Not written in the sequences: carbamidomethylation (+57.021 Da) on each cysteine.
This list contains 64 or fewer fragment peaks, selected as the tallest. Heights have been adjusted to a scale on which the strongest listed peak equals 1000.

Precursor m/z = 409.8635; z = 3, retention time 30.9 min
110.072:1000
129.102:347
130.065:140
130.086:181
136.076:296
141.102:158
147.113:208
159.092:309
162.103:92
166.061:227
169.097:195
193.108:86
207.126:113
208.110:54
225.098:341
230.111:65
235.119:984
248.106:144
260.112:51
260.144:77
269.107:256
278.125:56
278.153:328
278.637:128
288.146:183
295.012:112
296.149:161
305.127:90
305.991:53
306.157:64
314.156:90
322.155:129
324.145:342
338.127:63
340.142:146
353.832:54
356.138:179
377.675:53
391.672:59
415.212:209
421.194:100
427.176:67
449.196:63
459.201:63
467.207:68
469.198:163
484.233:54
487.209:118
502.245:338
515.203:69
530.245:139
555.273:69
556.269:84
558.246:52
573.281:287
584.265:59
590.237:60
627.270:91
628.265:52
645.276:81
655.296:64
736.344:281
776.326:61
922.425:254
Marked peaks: {"y1": 147.113, "y2": 278.153, "y3": 415.212, "y3(2+)": 208.110, "y4": 502.245, "y5": 573.281, "y6": 736.344, "y7": 922.425, "y8(2+)": 530.245, "y8(3+)": 353.832, "b2": 169.097, "b3": 306.157, "b5": 655.296, "y1-18": 129.102, "y1-17": 130.086, "y2-18": 260.144, "y4-18": 484.233, "y5-18": 555.273, "b3-18": 288.146, "a2": 141.102, "internal-PH-28": 207.126, "internal-SH": 225.098, "internal-PH": 235.119, "internal-HM": 269.107, "internal-HW-28": 296.149, "internal-HW": 324.145, "internal-SHM-18": 338.127, "internal-SHM": 356.138, "internal-ASHM": 427.176, "internal-YASH": 459.201, "internal-HWY": 487.209, "internal-HWYA": 558.246, "internal-PHWY": 584.265, "Imm-H": 110.072, "Imm-Y": 136.076, "Imm-W": 159.092}
Proposed sequence: APHWYASHMK 0.99
Mods: none; Error: +2.6 ppm; Explained intensity: 75%; Source protein: Prostaglandin E2 receptor EP3 subtype (PTGER3, P43115); Location: 161-170

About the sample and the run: Sampled organism(s): Homo sapiens. Protein cleavage by trypsin. Ions fragmented via HCD.